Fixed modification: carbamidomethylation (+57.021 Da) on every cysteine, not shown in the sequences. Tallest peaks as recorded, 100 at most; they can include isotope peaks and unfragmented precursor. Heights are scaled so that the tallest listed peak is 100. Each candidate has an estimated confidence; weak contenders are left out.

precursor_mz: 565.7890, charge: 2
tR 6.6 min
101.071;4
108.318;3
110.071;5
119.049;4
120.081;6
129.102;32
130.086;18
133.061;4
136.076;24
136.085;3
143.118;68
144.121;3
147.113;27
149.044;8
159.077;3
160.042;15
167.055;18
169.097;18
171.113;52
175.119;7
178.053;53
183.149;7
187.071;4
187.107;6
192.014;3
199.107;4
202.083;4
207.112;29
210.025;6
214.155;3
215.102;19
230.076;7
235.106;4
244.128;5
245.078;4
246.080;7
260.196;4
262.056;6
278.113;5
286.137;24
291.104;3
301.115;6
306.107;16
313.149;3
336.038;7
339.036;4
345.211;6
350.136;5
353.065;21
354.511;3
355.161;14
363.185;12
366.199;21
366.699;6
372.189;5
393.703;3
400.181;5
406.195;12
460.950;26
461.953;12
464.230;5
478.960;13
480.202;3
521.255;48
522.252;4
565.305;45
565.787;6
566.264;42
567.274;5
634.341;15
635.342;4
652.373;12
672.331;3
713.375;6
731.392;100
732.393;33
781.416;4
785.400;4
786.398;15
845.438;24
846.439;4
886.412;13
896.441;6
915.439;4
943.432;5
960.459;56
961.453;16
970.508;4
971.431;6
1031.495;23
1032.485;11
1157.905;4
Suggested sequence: VADNPIGTSEK (99%)
Modifications: none | Calculated mass: 1129.5615 Da | Precursor error: +1.7 ppm | Explained intensity: 50% | Protein match: ABC transporter G family member 24 (abcG24, Q54T02) | Order not shown by the fragments: S9-E10
Assignments:
y1-18: 129.102
y1-17: 130.086
a2: 143.118
a2 M+1: 144.121
y1: 147.113
int. GT: 159.077
b2: 171.113
int. AD: 187.071
int. DN-28: 202.083
int. DN: 230.076
b3: 286.137
int. ADN: 301.115
y3: 363.185
y7(2+): 366.199
y7(2+) M+1: 366.699
a4: 372.189
b4: 400.181
y4: 464.230
b5-17: 480.202
y5: 521.255
prec(2+): 565.787
y6: 634.341
y6 M+1: 635.342
y7-18: 713.375
y7: 731.392
y7 M+1: 732.393
y8: 845.438
y8 M+1: 846.439
y9-17: 943.432
y9: 960.459
y10: 1031.495

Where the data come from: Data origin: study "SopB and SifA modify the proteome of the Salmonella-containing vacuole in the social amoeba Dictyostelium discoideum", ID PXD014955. The study's record names Dictyostelium discoideum and Salmonella enterica subsp. enterica serovar Typhimurium str. 14028S. Experimental condition: fraction: gel slice 1. Proteins were digested with trypsin. Precursors were fragmented using HCD; instrument: Q Exactive.